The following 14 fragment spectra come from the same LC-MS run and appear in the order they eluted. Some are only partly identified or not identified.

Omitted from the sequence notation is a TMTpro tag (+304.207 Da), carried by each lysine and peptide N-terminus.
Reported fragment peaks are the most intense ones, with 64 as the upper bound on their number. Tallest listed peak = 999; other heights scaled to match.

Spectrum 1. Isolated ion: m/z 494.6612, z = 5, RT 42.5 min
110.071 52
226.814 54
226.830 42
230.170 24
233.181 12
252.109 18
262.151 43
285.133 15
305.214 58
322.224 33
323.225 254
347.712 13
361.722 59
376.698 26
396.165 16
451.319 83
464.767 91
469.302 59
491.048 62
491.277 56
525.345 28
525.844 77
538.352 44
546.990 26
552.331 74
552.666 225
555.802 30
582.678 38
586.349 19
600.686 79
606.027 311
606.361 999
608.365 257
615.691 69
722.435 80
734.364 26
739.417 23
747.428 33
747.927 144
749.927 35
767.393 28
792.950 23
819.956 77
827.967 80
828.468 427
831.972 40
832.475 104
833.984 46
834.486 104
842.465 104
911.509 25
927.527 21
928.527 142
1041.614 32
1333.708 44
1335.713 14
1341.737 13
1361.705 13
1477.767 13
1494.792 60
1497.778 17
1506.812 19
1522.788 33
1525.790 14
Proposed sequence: EGDQVEFHLHNHPSSK
Estimated probability: 90%
Also possible: none in contention
Mods: only the fixed ones; Molecular formula: C96[13C]14H167N27[15N]4O33; Explained intensity: 11%; Precursor neutral mass: 2468.270 Da
Assignments:
m/z 842.465: y(5)-NH3
m/z 451.319: y(1)
m/z 722.435: y(4)
m/z 361.722: y(4)(2+)
m/z 305.214: cleaved tag
m/z 491.277: b(2)
m/z 110.071: Imm-H
m/z 538.352: y(2)
m/z 555.802: y(7)(2+)
m/z 734.364: b(4)

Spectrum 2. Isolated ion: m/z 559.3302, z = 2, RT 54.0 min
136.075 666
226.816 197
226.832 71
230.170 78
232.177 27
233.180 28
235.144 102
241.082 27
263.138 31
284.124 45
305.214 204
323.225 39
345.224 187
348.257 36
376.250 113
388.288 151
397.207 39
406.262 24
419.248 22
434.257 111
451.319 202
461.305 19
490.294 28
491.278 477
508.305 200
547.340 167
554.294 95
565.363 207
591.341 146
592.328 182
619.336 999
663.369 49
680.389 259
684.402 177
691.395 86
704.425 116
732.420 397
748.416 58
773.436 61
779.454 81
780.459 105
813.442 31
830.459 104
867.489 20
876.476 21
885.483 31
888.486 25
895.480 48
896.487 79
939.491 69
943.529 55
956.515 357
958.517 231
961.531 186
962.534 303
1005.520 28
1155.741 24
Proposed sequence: ELPEGLR
Estimated probability: 90%
Also possible: none in contention
Mods: only the fixed ones; Molecular formula: C43[13C]7H85N11[15N]2O15; Explained intensity: 14%; Precursor neutral mass: 1116.646 Da
Assignments:
m/z 305.214: cleaved tag
m/z 345.224: y(3)
m/z 684.402: y(6)
m/z 547.340: b(2)
m/z 434.257: b(1)
m/z 830.459: b(5)
m/z 554.294: y(5)-NH3
m/z 773.436: b(4)
m/z 406.262: a(1)
Looks chimeric with: ADQIYVDNK, charge 3, m/z 558.65; its peaks: y(1) 451.319, b(2) 491.278, y(2) 565.363, b(3) 619.336, y(3) 680.389, b(4) 732.420, y(4) 779.454, b(5) 895.480

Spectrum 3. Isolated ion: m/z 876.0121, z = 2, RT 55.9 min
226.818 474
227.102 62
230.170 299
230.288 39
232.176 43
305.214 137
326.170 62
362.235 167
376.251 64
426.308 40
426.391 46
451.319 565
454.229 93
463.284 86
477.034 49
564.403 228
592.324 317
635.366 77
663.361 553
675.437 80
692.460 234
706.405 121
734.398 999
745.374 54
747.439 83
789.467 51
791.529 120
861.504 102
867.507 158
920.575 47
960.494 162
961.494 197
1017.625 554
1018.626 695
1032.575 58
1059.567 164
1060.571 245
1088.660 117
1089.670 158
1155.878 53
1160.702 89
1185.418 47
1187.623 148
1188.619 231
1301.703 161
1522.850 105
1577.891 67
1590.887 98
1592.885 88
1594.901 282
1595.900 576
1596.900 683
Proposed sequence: GTEAAPEVQIK
Estimated probability: 99%
Also possible: none in contention
Mods: only the fixed ones; Molecular formula: C65[13C]14H133N15[15N]4O24; Explained intensity: 59%; Precursor neutral mass: 1750.010 Da
Assignments:
m/z 734.398: b(5)
m/z 1018.626: y(6) 13C
m/z 451.319: y(1)
m/z 1017.625: y(6)
m/z 663.361: b(4)
m/z 592.324: b(3)
m/z 692.460: y(3)
m/z 564.403: y(2)
m/z 362.235: b(1)
m/z 1059.567: b(8)
m/z 960.494: b(7)
m/z 1089.670: y(7) 13C
m/z 867.507: precursor-NH3(2+)
m/z 1187.623: b(9)
m/z 305.214: cleaved tag
m/z 706.405: a(5)
m/z 791.529: y(4)
m/z 1088.660: y(7)
m/z 454.229: internal PEVQ
m/z 463.284: b(2)
m/z 675.437: y(3)-NH3
m/z 635.366: a(4)
m/z 326.170: internal PEV
m/z 227.102: internal PE
m/z 920.575: y(5)

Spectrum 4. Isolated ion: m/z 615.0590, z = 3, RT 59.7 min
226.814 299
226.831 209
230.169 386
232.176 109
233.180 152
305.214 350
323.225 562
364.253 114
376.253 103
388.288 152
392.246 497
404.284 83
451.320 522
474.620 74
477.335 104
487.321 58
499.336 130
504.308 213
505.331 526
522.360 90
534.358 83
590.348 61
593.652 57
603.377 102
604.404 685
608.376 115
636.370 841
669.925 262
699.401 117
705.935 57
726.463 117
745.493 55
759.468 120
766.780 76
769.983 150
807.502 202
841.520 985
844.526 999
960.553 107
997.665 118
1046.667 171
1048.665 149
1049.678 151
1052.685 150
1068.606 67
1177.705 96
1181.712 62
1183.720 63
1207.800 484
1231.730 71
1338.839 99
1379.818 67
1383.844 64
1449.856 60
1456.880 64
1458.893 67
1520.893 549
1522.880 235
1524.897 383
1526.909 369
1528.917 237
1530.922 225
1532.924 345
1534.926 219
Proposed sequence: SIMPINKK
Estimated probability: 60%
Also possible: SIMPLNKK (35%)
Precursor neutral mass: 1842.155 Da
Assignments, assuming the first:
m/z 636.370: b(3)
m/z 604.404: y(5)(2+)
m/z 505.331: b(2)
m/z 451.320: y(1)
m/z 392.246: b(1)
m/z 1207.800: y(5)
m/z 305.214: cleaved tag
m/z 669.925: y(6)(2+)
m/z 499.336: y(3)(2+)
m/z 997.665: y(3)
m/z 726.463: y(7)(2+)
m/z 608.376: a(3)
m/z 364.253: a(1)
m/z 960.553: b(6)
m/z 477.335: a(2)
m/z 1338.839: y(6)
m/z 487.321: b(2)-H2O

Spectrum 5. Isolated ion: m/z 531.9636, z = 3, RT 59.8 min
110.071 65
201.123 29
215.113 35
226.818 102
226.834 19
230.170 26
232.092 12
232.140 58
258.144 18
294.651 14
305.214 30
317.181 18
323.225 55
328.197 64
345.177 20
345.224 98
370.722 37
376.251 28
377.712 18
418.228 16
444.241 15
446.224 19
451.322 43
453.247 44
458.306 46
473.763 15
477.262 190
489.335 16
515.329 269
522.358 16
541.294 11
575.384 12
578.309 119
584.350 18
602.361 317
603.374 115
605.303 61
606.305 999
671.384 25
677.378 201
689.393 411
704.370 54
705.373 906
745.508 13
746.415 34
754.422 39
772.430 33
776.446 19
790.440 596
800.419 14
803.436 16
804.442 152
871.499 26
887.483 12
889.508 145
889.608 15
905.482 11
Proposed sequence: GDEVVTSSGILGR
Estimated probability: 99%
Also possible: none in contention
Mods: only the fixed ones; Molecular formula: C61[13C]7H117N17[15N]2O24; Explained intensity: 84%; Precursor neutral mass: 1592.869 Da
Assignments:
m/z 606.305: b(3)
m/z 705.373: b(4)
m/z 790.440: y(8)
m/z 689.393: y(7)
m/z 602.361: y(6)
m/z 515.329: y(5)
m/z 677.378: a(4)
m/z 477.262: b(2)
m/z 804.442: b(5)
m/z 889.508: y(9)
m/z 578.309: a(3)
m/z 345.224: y(3)
m/z 328.197: y(3)-NH3
m/z 232.140: y(2)
m/z 458.306: y(4)
m/z 215.113: y(2)-NH3
m/z 772.430: y(8)-H2O
m/z 305.214: cleaved tag
m/z 201.123: internal VT
m/z 871.499: y(9)-H2O
m/z 671.384: y(7)-H2O
m/z 345.177: internal SSGI
m/z 776.446: a(5)
m/z 258.144: internal SGI
m/z 584.350: y(6)-H2O
m/z 232.092: internal SSG
m/z 887.483: b(6)-H2O
m/z 905.482: b(6)

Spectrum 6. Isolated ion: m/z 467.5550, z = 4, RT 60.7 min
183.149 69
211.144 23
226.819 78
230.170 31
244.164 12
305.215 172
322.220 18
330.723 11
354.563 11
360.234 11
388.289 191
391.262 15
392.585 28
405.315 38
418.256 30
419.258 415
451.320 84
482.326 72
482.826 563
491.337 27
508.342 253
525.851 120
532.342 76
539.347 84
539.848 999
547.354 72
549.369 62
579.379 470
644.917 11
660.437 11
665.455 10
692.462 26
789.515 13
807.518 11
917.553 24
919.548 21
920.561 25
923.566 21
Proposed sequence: NLKNPLAGK
Estimated probability: 99%
Also possible: none in contention
Mods: only the fixed ones; Molecular formula: C66[13C]21H150N16[15N]6O21; Explained intensity: 78%; Precursor neutral mass: 1866.191 Da
Assignments:
m/z 539.848: b(4)(2+)
m/z 482.826: b(3)(2+)
m/z 579.379: y(3)
m/z 419.258: b(1)
m/z 508.342: y(2)
m/z 305.215: cleaved tag
m/z 451.320: y(1)
m/z 532.342: b(2)
m/z 547.354: internal KN
m/z 183.149: internal PL-CO
m/z 692.462: y(4)
m/z 211.144: internal PL
m/z 391.262: a(1)
m/z 789.515: y(5)
m/z 660.437: internal LKN
m/z 644.917: b(6)(2+)

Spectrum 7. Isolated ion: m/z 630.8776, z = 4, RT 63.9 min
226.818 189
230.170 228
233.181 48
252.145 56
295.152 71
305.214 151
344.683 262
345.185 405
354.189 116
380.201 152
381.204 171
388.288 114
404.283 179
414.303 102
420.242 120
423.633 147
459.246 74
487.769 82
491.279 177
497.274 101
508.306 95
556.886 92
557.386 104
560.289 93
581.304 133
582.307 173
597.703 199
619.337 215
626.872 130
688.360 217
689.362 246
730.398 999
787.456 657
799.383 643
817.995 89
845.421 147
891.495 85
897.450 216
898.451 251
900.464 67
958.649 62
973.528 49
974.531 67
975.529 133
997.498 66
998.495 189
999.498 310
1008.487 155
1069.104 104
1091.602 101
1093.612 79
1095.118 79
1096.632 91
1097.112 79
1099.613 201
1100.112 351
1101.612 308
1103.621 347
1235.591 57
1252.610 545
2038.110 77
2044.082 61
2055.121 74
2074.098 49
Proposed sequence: VKKPFYDGLTFHR
Estimated probability: 99%
Also possible: none in contention
Mods: only the fixed ones; Molecular formula: C101[13C]21H189N23[15N]6O27; Explained intensity: 25%; Precursor neutral mass: 2519.481 Da
Assignments:
m/z 730.398: y(6)
m/z 1252.610: y(10)
m/z 597.703: b(7)(3+)
m/z 404.283: b(1)
m/z 1008.487: y(8)
m/z 305.214: cleaved tag
m/z 423.633: b(3)(3+)
m/z 845.421: y(7)
m/z 560.289: y(4)
m/z 459.246: y(3)
m/z 295.152: y(2)-NH3
m/z 1235.591: y(10)-NH3

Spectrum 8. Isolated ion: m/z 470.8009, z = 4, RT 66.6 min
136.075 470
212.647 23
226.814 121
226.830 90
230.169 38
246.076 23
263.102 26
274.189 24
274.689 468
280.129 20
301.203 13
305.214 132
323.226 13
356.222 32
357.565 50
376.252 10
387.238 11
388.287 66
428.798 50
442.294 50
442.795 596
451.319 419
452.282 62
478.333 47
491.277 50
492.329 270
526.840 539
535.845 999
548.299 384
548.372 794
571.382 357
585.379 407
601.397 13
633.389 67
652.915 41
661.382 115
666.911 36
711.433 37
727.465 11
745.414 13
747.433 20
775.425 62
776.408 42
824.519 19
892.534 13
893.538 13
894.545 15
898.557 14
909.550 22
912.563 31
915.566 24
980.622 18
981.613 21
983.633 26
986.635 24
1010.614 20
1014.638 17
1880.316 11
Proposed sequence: FKVSVYPK
Estimated probability: 99%
Also possible: none in contention
Mods: only the fixed ones; Molecular formula: C72[13C]21H149N13[15N]6O20; Explained intensity: 71%; Precursor neutral mass: 1879.174 Da
Assignments:
m/z 535.845: b(4)(2+)
m/z 548.372: y(2)
m/z 442.795: b(2)(2+)
m/z 526.840: b(4)-H2O(2+)
m/z 136.075: Imm-Y
m/z 274.689: y(2)(2+)
m/z 451.319: y(1)
m/z 585.379: b(5)(2+)
m/z 492.329: b(3)(2+)
m/z 305.214: cleaved tag
m/z 452.282: b(1)
m/z 711.433: y(3)
m/z 666.911: b(6)(2+)
m/z 356.222: y(3)(2+)

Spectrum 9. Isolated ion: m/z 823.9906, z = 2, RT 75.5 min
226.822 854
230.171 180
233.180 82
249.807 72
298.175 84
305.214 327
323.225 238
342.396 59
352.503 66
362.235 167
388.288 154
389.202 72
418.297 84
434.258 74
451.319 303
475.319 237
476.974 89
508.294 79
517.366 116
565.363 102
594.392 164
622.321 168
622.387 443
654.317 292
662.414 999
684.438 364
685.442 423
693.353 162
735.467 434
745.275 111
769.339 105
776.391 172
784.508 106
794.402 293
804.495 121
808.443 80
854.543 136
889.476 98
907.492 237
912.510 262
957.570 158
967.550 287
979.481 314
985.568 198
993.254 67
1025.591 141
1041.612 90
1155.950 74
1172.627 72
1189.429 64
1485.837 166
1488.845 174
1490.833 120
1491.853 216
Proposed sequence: GLFISYPNK
Estimated probability: 99%
Also possible: none in contention
Mods: only the fixed ones; Molecular formula: C66[13C]14H125N13[15N]4O19; Explained intensity: 40%; Precursor neutral mass: 1645.967 Da
Assignments:
m/z 662.414: y(3)
m/z 622.387: b(3)
m/z 735.467: b(4)
m/z 305.214: cleaved tag
m/z 451.319: y(1)
m/z 967.550: b(6)-H2O
m/z 912.510: y(5)
m/z 475.319: b(2)
m/z 985.568: b(6)
m/z 362.235: b(1)
m/z 594.392: a(3)
m/z 957.570: a(6)
m/z 1025.591: y(6)
m/z 804.495: b(5)-H2O
m/z 565.363: y(2)
Looks chimeric with: EGMATIYNENGEAVPVTVLR, charge 3, m/z 823.10; its peaks: b(3) 622.321, y(6) 684.438, b(4) 693.353, b(5) 794.402, y(8) 854.543, b(6) 907.492

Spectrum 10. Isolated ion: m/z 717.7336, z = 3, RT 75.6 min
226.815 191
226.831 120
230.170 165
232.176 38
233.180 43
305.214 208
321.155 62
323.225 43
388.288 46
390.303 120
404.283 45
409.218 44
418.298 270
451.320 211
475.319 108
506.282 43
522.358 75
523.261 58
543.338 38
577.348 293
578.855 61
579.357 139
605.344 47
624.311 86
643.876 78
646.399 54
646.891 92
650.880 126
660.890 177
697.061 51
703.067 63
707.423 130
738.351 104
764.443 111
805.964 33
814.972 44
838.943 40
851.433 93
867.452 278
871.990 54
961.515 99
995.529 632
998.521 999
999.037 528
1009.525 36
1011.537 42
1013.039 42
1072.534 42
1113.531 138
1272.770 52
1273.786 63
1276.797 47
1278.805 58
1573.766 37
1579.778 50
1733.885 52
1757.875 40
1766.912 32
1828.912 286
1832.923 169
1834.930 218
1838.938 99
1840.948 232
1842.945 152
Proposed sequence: LGMKDFLNTNAYR
Estimated probability: 99%
Also possible: none in contention
Mods: only the fixed ones; Molecular formula: C84[13C]14H157N21[15N]4O26S; Explained intensity: 30%; Precursor neutral mass: 2150.179 Da
Assignments:
m/z 577.348: b(5)(2+)
m/z 867.452: y(12)(2+)
m/z 418.298: b(1)
m/z 305.214: cleaved tag
m/z 1113.531: y(9)
m/z 707.423: b(7)(2+)
m/z 650.880: b(6)(2+)
m/z 390.303: a(1)
m/z 764.443: b(8)(2+)
m/z 475.319: b(2)
m/z 738.351: y(6)
m/z 851.433: y(7)
m/z 624.311: y(5)
m/z 321.155: y(2)-NH3
m/z 523.261: y(4)
m/z 871.990: b(10)(2+)
m/z 1733.885: y(12)
m/z 409.218: y(3)
m/z 814.972: b(9)(2+)
m/z 838.943: y(11)(2+)
m/z 805.964: b(9)-H2O(2+)

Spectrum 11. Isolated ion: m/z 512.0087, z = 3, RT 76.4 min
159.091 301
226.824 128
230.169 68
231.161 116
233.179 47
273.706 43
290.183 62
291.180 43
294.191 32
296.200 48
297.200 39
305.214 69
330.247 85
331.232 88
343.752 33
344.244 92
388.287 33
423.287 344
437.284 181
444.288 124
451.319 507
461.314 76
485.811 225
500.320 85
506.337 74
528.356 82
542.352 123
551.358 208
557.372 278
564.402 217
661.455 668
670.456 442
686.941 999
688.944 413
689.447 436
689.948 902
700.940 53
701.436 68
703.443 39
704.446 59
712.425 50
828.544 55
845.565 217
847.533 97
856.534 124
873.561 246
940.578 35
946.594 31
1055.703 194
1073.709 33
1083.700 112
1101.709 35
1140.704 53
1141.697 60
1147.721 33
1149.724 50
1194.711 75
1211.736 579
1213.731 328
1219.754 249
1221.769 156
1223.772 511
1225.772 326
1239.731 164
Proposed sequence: RLLWPIK
Estimated probability: 99%
Also possible: none in contention
Mods: only the fixed ones; Molecular formula: C62[13C]14H126N14[15N]4O14; Explained intensity: 38%; Precursor neutral mass: 1533.004 Da
Assignments:
m/z 661.455: y(3)
m/z 451.319: y(1)
m/z 670.456: b(3)-NH3
m/z 159.091: Imm-W
m/z 557.372: b(2)-NH3
m/z 873.561: b(4)
m/z 485.811: b(5)(2+)
m/z 845.565: a(4)
m/z 564.402: y(2)
m/z 1055.703: a(6)
m/z 437.284: b(4)(2+)
m/z 856.534: b(4)-NH3
m/z 542.352: b(6)(2+)
m/z 231.161: b(1)(2+)
m/z 1083.700: b(6)
m/z 847.533: y(4)
m/z 344.244: b(3)(2+)
m/z 331.232: y(3)(2+)
m/z 461.314: b(1)
m/z 506.337: precursor-NH3(3+)
m/z 305.214: cleaved tag
m/z 1073.709: y(6)

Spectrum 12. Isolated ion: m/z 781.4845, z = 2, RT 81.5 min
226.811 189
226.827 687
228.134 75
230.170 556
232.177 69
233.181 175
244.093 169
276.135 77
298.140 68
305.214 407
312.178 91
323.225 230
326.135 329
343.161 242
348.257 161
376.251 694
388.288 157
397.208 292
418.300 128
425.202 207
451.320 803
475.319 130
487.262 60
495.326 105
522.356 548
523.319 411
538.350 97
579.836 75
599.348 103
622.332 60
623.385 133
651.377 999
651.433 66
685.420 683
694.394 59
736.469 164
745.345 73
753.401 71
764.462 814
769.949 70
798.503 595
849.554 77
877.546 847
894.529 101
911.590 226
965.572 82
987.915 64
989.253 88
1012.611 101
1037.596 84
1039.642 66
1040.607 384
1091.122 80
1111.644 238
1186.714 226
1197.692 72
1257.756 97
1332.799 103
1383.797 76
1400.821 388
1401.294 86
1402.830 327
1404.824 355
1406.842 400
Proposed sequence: AFQILYAK
Estimated probability: 99%
Also possible: none in contention
Mods: only the fixed ones; Molecular formula: C63[13C]14H122N12[15N]4O17; Explained intensity: 56%; Precursor neutral mass: 1560.954 Da
Assignments:
m/z 651.377: b(3)
m/z 877.546: b(5)
m/z 764.462: b(4)
m/z 451.320: y(1)
m/z 376.251: b(1)
m/z 685.420: y(3)
m/z 798.503: y(4)
m/z 522.356: y(2)
m/z 523.319: b(2)
m/z 305.214: cleaved tag
m/z 1040.607: b(6)
m/z 1111.644: b(7)
m/z 911.590: y(5)
m/z 1186.714: y(7)
m/z 736.469: a(4)
m/z 348.257: a(1)
m/z 623.385: a(3)
m/z 495.326: a(2)
m/z 1012.611: a(6)
m/z 849.554: a(5)
m/z 276.135: internal FQ
m/z 1039.642: y(6)

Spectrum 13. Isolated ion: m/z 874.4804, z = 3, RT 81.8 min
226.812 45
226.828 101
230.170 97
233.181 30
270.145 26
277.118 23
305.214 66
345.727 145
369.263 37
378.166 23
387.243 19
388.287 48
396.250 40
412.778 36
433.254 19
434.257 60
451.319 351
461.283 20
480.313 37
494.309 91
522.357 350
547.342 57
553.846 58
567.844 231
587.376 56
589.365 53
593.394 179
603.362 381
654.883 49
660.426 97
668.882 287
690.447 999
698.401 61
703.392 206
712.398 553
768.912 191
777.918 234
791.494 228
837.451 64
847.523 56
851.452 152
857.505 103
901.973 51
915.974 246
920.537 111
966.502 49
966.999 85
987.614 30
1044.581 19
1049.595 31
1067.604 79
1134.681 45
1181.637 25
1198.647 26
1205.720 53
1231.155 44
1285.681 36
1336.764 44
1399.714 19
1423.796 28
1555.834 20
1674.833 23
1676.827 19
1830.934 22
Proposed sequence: KSYFAMSMFETPAAK
Estimated probability: 99%
Also possible: none in contention
Mods: only the fixed ones; Molecular formula: C102[13C]21H192N20[15N]6O31S2; Explained intensity: 81%; Precursor neutral mass: 2620.419 Da
Assignments:
m/z 690.447: y(4)
m/z 712.398: b(7)(2+)
m/z 603.362: b(5)(2+)
m/z 451.319: y(1)
m/z 522.357: y(2)
m/z 668.882: b(6)(2+)
m/z 915.974: b(10)(2+)
m/z 777.918: b(8)(2+)
m/z 567.844: b(4)(2+)
m/z 791.494: y(5)
m/z 703.392: b(7)-H2O(2+)
m/z 768.912: b(8)-H2O(2+)
m/z 593.394: y(3)
m/z 851.452: b(9)(2+)
m/z 345.727: y(4)(2+)
m/z 920.537: y(6)
m/z 494.309: b(3)(2+)
m/z 966.999: b(11)(2+) 13C
m/z 1067.604: y(7)
m/z 305.214: cleaved tag
m/z 1205.720: b(5)
m/z 966.502: b(11)(2+)
m/z 1134.681: b(4)
m/z 1336.764: b(6)
m/z 396.250: y(5)(2+)
m/z 369.263: b(1)(2+)
m/z 1285.681: y(9)
m/z 412.778: b(2)(2+)
m/z 1049.595: y(7)-H2O
m/z 987.614: b(3)
m/z 1423.796: b(7)
m/z 1198.647: y(8)
m/z 270.145: internal TPA
m/z 277.118: internal FE
m/z 378.166: internal FET
m/z 1830.934: b(10)
m/z 387.243: y(5)-H2O(2+)

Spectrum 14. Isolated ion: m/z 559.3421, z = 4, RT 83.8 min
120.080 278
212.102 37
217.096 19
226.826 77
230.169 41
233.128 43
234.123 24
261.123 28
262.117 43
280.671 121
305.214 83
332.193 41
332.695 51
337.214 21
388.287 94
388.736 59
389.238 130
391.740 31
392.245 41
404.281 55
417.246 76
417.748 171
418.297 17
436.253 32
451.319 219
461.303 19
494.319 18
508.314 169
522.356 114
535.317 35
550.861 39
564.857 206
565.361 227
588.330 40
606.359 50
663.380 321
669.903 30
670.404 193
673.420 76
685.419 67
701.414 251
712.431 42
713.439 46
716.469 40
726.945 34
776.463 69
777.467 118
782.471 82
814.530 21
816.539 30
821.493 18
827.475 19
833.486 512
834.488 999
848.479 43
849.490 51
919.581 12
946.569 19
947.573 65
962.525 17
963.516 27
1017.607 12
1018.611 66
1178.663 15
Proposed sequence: MFKLPNLPYAK
Estimated probability: 99%
Also possible: none in contention
Mods: only the fixed ones; Molecular formula: C88[13C]21H175N17[15N]6O23S; Explained intensity: 29%; Precursor neutral mass: 2233.339 Da
Assignments:
m/z 120.080: Imm-F
m/z 565.361: b(4)(2+) 13C
m/z 451.319: y(1)
m/z 564.857: b(4)(2+)
m/z 670.404: b(6)(2+)
m/z 508.314: b(3)(2+)
m/z 522.356: y(2)
m/z 305.214: cleaved tag
m/z 782.471: y(4)
m/z 685.419: y(3)
m/z 726.945: b(7)(2+)
m/z 436.253: b(1)
m/z 391.740: y(4)(2+)

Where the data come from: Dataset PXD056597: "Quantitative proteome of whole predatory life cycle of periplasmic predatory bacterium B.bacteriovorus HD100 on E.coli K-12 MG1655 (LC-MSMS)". The sample is from Bdellovibrio bacteriovorus HD100. The sample: strain: HD100 and K-12 MG1655; material: cell pellet; genotype: wild type; medium: Ca/HEPES buffer. Digest: trypsin. Which instrument? Orbitrap Fusion Lumos.